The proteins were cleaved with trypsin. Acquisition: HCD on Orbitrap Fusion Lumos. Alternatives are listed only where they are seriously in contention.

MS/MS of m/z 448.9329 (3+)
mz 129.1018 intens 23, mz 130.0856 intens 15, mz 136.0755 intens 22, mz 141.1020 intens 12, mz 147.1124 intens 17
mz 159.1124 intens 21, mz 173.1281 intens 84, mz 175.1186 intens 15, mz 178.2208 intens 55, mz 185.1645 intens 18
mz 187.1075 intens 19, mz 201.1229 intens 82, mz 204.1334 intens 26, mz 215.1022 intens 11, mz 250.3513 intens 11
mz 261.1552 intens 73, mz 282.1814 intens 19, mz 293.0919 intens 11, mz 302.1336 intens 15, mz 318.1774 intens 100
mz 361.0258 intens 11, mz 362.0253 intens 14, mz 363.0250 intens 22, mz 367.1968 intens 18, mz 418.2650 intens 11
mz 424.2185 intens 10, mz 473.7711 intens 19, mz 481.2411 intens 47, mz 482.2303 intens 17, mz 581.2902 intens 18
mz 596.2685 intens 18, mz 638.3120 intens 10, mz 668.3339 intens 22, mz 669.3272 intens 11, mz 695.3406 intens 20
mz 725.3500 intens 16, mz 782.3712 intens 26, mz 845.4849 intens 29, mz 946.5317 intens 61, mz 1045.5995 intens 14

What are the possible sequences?
VSLVTGQK[+114.0429]SLAK
Conf.: secure

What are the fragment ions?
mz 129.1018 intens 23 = y1-H2O, mz 130.0856 intens 15 = y1-NH3, mz 136.0755 intens 22 = ?, mz 141.1020 intens 12 = ?, mz 147.1124 intens 17 = y1
mz 159.1124 intens 21 = a2, mz 173.1281 intens 84 = ?, mz 175.1186 intens 15 = ?, mz 178.2208 intens 55 = ?, mz 185.1645 intens 18 = ?
mz 187.1075 intens 19 = b2, mz 201.1229 intens 82 = y2-NH3, mz 204.1334 intens 26 = ?, mz 215.1022 intens 11 = ?, mz 250.3513 intens 11 = ?
mz 261.1552 intens 73 = ?, mz 282.1814 intens 19 = b3-H2O, mz 293.0919 intens 11 = ?, mz 302.1336 intens 15 = ?, mz 318.1774 intens 100 = ?
mz 361.0258 intens 11 = ?, mz 362.0253 intens 14 = ?, mz 363.0250 intens 22 = ?, mz 367.1968 intens 18 = ?, mz 418.2650 intens 11 = y4
mz 424.2185 intens 10 = ?, mz 473.7711 intens 19 = y8²⁺, mz 481.2411 intens 47 = ?, mz 482.2303 intens 17 = ?, mz 581.2902 intens 18 = ?
mz 596.2685 intens 18 = ?, mz 638.3120 intens 10 = ?, mz 668.3339 intens 22 = ?, mz 669.3272 intens 11 = ?, mz 695.3406 intens 20 = ?
mz 725.3500 intens 16 = ?, mz 782.3712 intens 26 = ?, mz 845.4849 intens 29 = y7, mz 946.5317 intens 61 = y8, mz 1045.5995 intens 14 = y9